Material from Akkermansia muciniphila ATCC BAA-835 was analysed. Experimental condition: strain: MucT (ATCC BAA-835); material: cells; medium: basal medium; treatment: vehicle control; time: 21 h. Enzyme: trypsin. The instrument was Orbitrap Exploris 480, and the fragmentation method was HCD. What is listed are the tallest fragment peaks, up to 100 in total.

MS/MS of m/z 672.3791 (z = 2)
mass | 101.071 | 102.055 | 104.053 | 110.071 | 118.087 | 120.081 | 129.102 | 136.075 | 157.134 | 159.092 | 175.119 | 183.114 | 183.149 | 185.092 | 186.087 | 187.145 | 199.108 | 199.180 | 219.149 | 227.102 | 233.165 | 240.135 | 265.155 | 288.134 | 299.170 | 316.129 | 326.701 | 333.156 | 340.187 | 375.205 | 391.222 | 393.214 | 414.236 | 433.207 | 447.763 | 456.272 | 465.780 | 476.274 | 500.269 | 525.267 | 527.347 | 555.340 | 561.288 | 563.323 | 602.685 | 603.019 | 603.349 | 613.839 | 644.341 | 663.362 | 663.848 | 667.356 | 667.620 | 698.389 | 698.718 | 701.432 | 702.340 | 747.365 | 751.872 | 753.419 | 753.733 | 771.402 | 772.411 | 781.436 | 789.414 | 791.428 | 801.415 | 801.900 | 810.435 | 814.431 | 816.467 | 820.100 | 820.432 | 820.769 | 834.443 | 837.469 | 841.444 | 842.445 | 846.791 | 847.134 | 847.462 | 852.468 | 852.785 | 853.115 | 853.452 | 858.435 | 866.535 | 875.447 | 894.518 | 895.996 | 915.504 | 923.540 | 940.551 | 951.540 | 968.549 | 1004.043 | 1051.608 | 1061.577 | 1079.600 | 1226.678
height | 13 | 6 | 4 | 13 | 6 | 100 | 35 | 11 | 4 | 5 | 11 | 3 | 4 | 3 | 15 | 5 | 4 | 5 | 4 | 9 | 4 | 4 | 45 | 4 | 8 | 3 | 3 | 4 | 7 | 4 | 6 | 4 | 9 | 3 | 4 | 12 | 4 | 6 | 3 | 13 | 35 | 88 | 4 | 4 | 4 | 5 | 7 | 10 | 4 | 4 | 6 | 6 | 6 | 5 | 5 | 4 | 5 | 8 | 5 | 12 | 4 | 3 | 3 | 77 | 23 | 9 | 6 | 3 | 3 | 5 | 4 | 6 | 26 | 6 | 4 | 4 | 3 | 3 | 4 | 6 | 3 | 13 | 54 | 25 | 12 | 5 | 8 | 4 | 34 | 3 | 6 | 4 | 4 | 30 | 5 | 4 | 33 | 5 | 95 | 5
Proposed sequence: RIWVPELGQFV - confident, 99%
Modifications: none; Calculated monoisotopic mass: 1342.7398 Da; Precursor error: +2.9 ppm; Bonds covered: 8 of 10; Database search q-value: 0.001; Organism: Akkermansia muciniphila; Order taken from the database: R1-W3
Identified fragments: 101.07 (Q immonium), 102.06 (E immonium), 118.09 (y1), 120.08 (F immonium), 159.09 (W immonium), 186.09 (int(GQ)), 199.11 (int(PE-28)), 227.10 (int(PE)), 265.16 (y2), 299.17 (int(LGQ)), 326.70 (b5^2), 333.16 (int(GQF)), 340.19 (int(PEL)), 375.21 (y3-18), 391.22 (b6^2), 393.21 (y3), 433.21 (y4-17), 447.76 (b7^2), 456.27 (b3), 476.27 (b8^2), 525.27 (int(PELGQ)), 527.35 (a4), 555.34 (b4), 563.32 (y5), 613.84 (b10^2), 771.40 (y7-18), 772.41 (y7-18 isotope), 781.44 (b6), 789.41 (y7), 894.52 (b7), 923.54 (a8), 951.54 (b8), 1051.61 (a9), 1079.60 (b9), 1226.68 (b10)